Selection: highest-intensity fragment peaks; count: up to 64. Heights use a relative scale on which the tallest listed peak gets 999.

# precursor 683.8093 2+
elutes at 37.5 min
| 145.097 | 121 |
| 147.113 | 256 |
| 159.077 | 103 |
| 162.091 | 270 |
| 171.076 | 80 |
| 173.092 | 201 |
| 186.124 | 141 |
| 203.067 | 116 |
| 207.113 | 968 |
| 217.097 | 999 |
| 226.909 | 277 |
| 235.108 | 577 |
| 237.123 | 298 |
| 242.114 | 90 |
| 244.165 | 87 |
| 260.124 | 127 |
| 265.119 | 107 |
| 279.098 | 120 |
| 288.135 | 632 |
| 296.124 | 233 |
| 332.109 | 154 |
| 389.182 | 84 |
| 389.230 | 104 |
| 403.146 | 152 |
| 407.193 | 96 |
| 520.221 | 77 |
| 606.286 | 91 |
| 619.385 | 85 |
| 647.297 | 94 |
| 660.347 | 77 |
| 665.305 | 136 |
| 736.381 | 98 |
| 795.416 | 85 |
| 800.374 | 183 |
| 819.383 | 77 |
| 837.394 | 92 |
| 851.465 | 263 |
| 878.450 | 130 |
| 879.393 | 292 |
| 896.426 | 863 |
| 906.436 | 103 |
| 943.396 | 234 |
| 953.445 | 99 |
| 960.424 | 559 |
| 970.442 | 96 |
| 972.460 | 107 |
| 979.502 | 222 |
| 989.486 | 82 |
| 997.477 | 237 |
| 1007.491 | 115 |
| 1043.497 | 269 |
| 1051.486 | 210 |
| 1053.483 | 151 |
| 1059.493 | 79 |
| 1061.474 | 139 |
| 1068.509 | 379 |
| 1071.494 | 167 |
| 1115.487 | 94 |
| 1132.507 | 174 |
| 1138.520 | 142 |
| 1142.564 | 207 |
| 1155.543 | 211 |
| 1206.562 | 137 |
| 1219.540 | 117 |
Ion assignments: {"296.12": "y2", "960.42": "y7", "1061.47": "y8", "1132.51": "y9", "1219.54": "y10", "235.11": "b2", "407.19": "b4", "660.35": "b6", "970.44": "b8", "1071.49": "b9", "279.10": "y2-NH3", "896.43": "y7-CH4SO", "943.40": "y7-NH3", "997.48": "y8-CH4SO", "1068.51": "y9-CH4SO", "1115.49": "y9-NH3", "1155.54": "y10-CH4SO", "217.10": "b2-H2O", "288.14": "b3-H2O", "389.18": "b4-H2O", "1007.49": "b9-CH4SO", "1053.48": "b9-H2O", "207.11": "a2", "1043.50": "a9", "145.10": "int. AT-CO", "159.08": "int. SA", "173.09": "int. AT", "237.12": "int. TY-CO", "242.11": "int. SAT-H2O", "260.12": "int. SAT", "265.12": "int. TY", "665.31": "int. PRYM(ox)T"}
Ranked matches:
1) FSATPRYM(ox)TYN, secure, 99%
Chemical formula: C61H87N15O19S
Monoisotopic mass: 1365.6023 Da
Intensity explained: 66%
Bonds covered: 7 of 10
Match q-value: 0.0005
Order taken from the database: P5-R6, Y7-M8, Y10-N11

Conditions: Protease: trypsin. Mass spectrometer: Orbitrap Exploris 480. Fragmentation method: HCD.